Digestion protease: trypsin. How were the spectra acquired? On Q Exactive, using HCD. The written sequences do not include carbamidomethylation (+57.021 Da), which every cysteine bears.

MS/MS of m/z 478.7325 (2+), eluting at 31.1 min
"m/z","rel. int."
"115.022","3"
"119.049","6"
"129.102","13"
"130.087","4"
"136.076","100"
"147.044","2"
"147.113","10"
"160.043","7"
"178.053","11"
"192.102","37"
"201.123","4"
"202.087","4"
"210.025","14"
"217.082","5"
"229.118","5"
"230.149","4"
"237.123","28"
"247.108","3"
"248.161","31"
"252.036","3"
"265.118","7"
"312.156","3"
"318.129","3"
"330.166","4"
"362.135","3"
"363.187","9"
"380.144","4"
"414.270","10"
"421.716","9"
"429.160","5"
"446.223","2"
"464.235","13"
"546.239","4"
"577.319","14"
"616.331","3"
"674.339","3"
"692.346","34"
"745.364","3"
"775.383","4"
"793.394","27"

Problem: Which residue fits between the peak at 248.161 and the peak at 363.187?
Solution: A gap of 115.026 fits aspartate (D), residue mass 115.027.

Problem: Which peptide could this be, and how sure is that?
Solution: YTDLTDTK
Confidence in the match: 99%

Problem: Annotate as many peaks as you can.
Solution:
y1-H2O 129.102
y1-NH3 130.087
imm. Y 136.076
y1 147.113
DL-CO internal 201.123
TD internal 217.082
DL internal 229.118
y2-H2O 230.149
a2 237.123
b2-H2O 247.108
y2 248.161
b2 265.118
TDL-H2O internal 312.156
TDT internal 318.129
TDL internal 330.166
b3-H2O 362.135
y3 363.187
b3 380.144
y4-H2O 446.223
y4 464.235
y5 577.319
y6-H2O 674.339
y6 692.346
y7-H2O 775.383
y7 793.394

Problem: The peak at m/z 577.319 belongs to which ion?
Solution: Peak at m/z 577.319, assigned y5: the last 5 residues (LTDTK), charge 1+.

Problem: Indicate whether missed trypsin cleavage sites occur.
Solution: Missed sites: 0.

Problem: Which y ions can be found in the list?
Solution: y1, y2, y3, y4, y5, y6 and y7.